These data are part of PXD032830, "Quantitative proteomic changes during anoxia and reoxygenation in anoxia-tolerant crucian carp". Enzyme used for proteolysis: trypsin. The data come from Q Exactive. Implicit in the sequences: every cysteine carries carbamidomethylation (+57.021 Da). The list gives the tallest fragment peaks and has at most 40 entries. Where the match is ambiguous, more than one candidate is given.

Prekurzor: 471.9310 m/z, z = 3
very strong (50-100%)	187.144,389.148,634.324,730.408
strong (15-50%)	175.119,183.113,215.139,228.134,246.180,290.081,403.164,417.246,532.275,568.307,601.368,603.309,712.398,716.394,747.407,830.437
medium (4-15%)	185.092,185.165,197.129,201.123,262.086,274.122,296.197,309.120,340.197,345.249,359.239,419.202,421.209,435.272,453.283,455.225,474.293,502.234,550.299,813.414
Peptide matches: {"DPNKLVLCEVVK": "99%"}
Elemental formula: C62H108N16O19S
Monoisotopic mass: 1412.7697 Da
Share of listed intensity explained: 20%
Bond coverage: 7 of 11
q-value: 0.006
Observed mass: 1412.771 Da
Stretches of unproven order: D1-K4, V11-K12
Explained peaks: 246.180: y2; 345.249: y3; 474.293: y4; 634.324: y5; 747.407: y6; 455.225: b4; 568.307: b5; 309.120: b3-H2O; 550.299: b5-H2O; 185.092: a2